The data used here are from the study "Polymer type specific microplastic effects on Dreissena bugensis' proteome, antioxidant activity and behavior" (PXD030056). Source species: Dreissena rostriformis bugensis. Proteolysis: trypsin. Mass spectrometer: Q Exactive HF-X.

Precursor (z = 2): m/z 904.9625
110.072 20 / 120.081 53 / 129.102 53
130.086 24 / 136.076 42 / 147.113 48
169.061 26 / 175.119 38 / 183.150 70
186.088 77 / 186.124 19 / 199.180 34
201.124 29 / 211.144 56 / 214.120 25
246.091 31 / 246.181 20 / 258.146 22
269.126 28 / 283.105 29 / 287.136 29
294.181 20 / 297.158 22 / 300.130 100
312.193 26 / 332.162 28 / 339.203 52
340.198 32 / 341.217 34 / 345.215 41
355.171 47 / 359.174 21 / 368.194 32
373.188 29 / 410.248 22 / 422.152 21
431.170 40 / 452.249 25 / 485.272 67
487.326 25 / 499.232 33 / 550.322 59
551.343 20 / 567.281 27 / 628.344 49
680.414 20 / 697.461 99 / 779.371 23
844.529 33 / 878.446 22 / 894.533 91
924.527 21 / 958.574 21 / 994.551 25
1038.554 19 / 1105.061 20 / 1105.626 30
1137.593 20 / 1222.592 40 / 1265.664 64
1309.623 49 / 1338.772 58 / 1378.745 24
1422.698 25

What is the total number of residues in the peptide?
Number of residues: 15.

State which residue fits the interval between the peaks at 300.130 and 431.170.
Gap: 131.040 | Match: methionine (M) | Residue mass: 131.040

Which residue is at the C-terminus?
Lysine (K).

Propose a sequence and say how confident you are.
GQNMIC(cam)FNFPLQIVK
P(correct): 99%

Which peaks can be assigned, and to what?
147.113 -> y1, 246.181 -> y2, 487.326 -> y4, 697.461 -> y6, 844.529 -> y7, 958.574 -> y8, 1105.626 -> y9, 1265.664 -> y10, 1378.745 -> y11, 186.088 -> b2, 300.130 -> b3, 431.170 -> b4, 129.102 -> y1-H2O, 130.086 -> y1-NH3, 169.061 -> b2-NH3, 283.105 -> b3-NH3, 339.203 -> int(PLQ), 341.217 -> int(QIV), 359.174 -> int(NMI), 422.152 -> int(C(cam)FN), 120.081 -> imm. F

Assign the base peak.
The peak at m/z 300.130 is the ion b3, which here means the first 3 residues (GQN), charge 1+.

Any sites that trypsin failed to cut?
No missed cleavages.

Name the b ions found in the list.
b2, b3 and b4.

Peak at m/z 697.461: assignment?
The peak at m/z 697.461 is assigned to y6, which represents the last 6 residues (PLQIVK), charge 1+.